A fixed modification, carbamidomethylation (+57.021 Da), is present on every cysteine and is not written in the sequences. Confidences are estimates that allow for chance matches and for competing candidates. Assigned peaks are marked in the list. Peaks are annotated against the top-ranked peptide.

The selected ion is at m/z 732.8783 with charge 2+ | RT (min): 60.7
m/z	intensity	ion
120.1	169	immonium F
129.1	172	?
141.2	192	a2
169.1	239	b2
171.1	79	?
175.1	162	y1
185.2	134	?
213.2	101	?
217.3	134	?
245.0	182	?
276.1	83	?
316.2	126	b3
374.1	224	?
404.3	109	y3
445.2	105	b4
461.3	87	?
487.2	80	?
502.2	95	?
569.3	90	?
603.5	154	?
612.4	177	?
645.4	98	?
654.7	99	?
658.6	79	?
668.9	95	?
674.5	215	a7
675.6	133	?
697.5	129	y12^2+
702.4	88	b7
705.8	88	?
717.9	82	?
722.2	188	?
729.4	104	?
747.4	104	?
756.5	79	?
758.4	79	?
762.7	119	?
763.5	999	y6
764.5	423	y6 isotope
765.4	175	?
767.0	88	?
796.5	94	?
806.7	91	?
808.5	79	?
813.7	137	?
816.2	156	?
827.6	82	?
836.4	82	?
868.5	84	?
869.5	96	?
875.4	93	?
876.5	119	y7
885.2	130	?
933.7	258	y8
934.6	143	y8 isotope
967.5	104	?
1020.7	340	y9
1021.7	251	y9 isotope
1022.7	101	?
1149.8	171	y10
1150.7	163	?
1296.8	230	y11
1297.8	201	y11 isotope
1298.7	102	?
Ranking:
1) APFQ[Deamidated]SGLPVYQTR (0.98)
Modified residues: deamidation on Q4
Theoretical neutral mass: 1463.7409 Da
Error: +0.8 ppm
Explained intensity: 48%
Bond coverage: 9 of 12
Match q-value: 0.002

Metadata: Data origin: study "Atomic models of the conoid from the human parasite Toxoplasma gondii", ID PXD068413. This one is from Toxoplasma gondii. The enzyme used for digestion was trypsin. Run on Orbitrap Eclipse. Fragments were measured at unit resolution, so match them within 0.5 m/z.